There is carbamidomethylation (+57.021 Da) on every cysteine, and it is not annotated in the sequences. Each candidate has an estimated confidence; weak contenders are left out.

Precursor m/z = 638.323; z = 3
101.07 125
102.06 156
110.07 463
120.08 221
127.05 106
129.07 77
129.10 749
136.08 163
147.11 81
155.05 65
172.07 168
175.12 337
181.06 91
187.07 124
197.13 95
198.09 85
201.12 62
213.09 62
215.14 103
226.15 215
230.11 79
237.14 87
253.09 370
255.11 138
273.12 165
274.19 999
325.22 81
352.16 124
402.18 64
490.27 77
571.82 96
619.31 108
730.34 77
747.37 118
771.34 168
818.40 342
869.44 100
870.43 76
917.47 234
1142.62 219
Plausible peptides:
- GNTFVHDPKVAQETDVR, 99%
Modifications: none
Order not fixed by the main ion series: G1-N2, F4-D7, P8-K9, T14-D15
Fragment annotation:
101.07 → Imm-Q
102.06 → Imm-E
110.07 → Imm-H
120.08 → Imm-F
155.05 → b2-NH3
172.07 → b2
175.12 → y1
213.09 → DP internal
226.15 → PK internal
237.14 → VH internal
253.09 → HD internal
255.11 → b3-H2O
273.12 → b3
274.19 → y2
325.22 → PKV internal
352.16 → VHD internal
402.18 → b4-H2O
490.27 → y4
571.82 → y10++
619.31 → y5
730.34 → y6-NH3
747.37 → y6
771.34 → b7
818.40 → y7
917.47 → y8
1142.62 → y10

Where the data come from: Species of origin: Homo sapiens. The sample: material: peripheral blood mononuclear cells; treatment: inflammatory stimulation plus dexamethasone; extract: nuclear proteins; method: Q Exactive LC-MS/MS. The sample was digested using trypsin. Precursors were fragmented using HCD.